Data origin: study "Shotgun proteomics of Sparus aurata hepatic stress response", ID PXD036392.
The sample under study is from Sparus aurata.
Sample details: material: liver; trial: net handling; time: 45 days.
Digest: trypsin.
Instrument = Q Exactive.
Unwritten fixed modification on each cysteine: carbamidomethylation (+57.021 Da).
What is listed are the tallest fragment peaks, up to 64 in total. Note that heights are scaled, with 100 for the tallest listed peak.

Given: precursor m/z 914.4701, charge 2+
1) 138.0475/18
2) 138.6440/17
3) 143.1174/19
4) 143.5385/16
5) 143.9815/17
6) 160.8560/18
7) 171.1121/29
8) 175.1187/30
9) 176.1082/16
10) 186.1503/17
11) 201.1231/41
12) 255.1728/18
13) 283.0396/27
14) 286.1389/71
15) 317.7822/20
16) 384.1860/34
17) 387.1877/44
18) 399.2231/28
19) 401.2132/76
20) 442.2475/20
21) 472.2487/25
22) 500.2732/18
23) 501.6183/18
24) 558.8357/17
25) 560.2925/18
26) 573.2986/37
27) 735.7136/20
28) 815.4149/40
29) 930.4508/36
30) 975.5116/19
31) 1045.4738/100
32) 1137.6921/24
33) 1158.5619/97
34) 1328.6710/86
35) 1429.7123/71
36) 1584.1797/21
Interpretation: GLDITGLLDDLETAPER - 99%
Mods: none
Theoretical neutral mass: 1826.9262 Da
Precursor error: -0.3 ppm
Backbone bonds with an ion: 11 of 16
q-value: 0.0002
Protein: Aspartate aminotransferase (GOT1, A0A671WT87)
Organism: Sparus aurata
Precursor neutral mass: 1826.926 Da
Identified fragments: a_2 at 143.1174, b_2 at 171.1121, y_1 at 175.1187, b_3 at 286.1389, y_3-NH3 at 384.1860, int(DITG) at 387.1877, b_4 at 399.2231, y_3 at 401.2132, y_4 at 472.2487, b_5 at 500.2732, y_5 at 573.2986, y_8 at 930.4508, y_9 at 1045.4738, y_10 at 1158.5619, y_12 at 1328.6710, y_13 at 1429.7123